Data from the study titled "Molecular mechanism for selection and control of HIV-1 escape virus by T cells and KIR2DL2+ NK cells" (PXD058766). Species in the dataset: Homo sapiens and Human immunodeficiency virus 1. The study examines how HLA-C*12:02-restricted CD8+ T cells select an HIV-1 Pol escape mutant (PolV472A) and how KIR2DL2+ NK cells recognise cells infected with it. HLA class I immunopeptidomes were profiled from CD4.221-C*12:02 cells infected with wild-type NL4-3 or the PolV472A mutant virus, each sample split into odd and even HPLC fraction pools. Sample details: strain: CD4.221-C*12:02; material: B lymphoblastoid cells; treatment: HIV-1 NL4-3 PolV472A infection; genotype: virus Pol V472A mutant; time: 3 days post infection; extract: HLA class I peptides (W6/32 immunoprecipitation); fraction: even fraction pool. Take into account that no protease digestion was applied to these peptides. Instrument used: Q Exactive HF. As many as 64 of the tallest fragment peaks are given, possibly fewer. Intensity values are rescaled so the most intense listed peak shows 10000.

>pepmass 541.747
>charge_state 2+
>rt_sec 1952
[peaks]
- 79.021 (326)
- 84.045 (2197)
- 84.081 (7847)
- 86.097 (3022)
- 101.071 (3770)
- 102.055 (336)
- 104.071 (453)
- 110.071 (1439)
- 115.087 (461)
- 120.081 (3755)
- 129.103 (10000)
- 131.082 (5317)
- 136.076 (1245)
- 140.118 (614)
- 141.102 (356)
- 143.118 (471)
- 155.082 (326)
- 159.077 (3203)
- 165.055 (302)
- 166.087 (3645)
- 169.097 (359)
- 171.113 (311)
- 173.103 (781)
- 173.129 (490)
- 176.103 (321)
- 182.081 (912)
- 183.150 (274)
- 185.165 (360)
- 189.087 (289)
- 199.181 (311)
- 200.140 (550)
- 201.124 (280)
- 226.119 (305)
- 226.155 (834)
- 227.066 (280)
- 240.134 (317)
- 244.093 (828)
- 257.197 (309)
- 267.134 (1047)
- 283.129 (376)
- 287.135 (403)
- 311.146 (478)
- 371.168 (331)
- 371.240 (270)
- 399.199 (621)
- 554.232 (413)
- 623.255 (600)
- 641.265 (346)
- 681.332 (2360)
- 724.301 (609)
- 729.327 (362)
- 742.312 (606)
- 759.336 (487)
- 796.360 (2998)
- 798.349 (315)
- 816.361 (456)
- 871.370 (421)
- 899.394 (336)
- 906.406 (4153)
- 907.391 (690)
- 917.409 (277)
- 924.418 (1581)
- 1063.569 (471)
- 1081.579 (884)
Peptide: SAQDGRNSTF
Assignment confidence: 99%
Modified residues: none | Explained intensity: 47% | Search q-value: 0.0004 | Protein: Uncharacterized protein C16orf95 (C16orf95, Q9H693) | Protein positions: 46-55 | Neutral mass: 1081.479 Da | Residues the ladder does not order: S1-A2, G5-N7
Ion assignments: [(84.045, "immonium Q-NH3"), (101.071, "immonium Q"), (120.081, "immonium F"), (131.082, "a2"), (159.077, "b2"), (166.087, "y1"), (267.134, "y2"), (287.135, "b3"), (681.332, "y6"), (729.327, "b7"), (796.360, "y7"), (798.349, "b8-H2O"), (816.361, "b8"), (899.394, "b9-H2O"), (906.406, "y8-H2O"), (907.391, "y8-NH3"), (917.409, "b9"), (924.418, "y8")]